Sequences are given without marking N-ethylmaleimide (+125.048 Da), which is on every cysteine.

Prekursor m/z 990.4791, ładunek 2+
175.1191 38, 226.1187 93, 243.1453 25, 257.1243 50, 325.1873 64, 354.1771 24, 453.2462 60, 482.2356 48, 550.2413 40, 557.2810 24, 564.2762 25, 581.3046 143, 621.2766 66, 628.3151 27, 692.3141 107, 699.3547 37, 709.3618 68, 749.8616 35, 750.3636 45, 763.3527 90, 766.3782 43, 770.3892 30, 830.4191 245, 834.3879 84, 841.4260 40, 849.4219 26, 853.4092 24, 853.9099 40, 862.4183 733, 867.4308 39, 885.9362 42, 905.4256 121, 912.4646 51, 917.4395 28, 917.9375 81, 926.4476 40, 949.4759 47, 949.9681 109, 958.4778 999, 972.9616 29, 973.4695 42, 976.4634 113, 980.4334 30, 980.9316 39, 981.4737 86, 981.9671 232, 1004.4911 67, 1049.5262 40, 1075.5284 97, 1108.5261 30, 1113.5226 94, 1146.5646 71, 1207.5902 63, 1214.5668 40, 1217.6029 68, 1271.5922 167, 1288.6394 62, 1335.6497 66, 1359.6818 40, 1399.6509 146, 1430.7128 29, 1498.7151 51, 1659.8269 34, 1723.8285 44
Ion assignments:
175.12 y1
226.12 internal-QP
257.12 b3
325.19 internal-PQV
354.18 b4
453.25 internal-QPQV
482.24 b5
550.24 y4
557.28 y5-CH4SO
564.28 b6-NH3
581.30 b6
621.28 y5
628.32 y6-CH4SO
692.31 y6
699.35 y7-CH4SO
709.36 b7
749.86 y15 2+
750.36 y15 2+ isotope
763.35 y7
766.38 b8
770.39 y8-CH4SO
830.42 y17-CH4SO 2+
834.39 y8
841.43 y9-CH4SO
849.42 b9-H2O
853.41 y17-H2O 2+
853.91 y17-NH3 2+
862.42 y17 2+
867.43 b9
905.43 y9
912.46 y10-CH4SO
917.44 y18-H2O 2+
917.94 y18-NH3 2+
926.45 y18 2+
958.48 p-CH4SO 2+
976.46 y10
981.47 p-H2O 2+
981.97 p-NH3 2+
1004.49 b10
1049.53 y11-CH4SO
1075.53 b11
1113.52 y11
1146.56 b12
1207.59 y13-CH4SO
1214.57 y12
1217.60 b13
1271.59 y13
1288.64 b14
1335.65 y14-CH4SO
1359.68 b15
1399.65 y14
1430.71 b16
1498.72 y15
1659.83 y17-CH4SO
1723.83 y17
Proposed sequence: GAQPQVQGTHAAAAAANNM[+15.9949]R [high]
Modifications: oxidation on M19 | Elemental formula: C79H130N30O28S | Theoretical neutral mass: 1978.9392 Da | Precursor mass error: +2.3 ppm | Cleavages seen: 16 of 19 | Organism: Drosophila melanogaster | Observed mass: 1978.944 Da | Stretches of unproven order: G1-A2, N17-M19

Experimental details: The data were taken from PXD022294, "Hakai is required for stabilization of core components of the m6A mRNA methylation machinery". Taxon: Drosophila melanogaster. Conditions of this sample: strain: S2R+; material: cells; silac mix: Hakai knockdown (heavy) vs lacZ control knockdown (light), forward. Peptides were produced with trypsin as the protease. Mass spectrometer: Q Exactive Plus. Fragmentation method: HCD.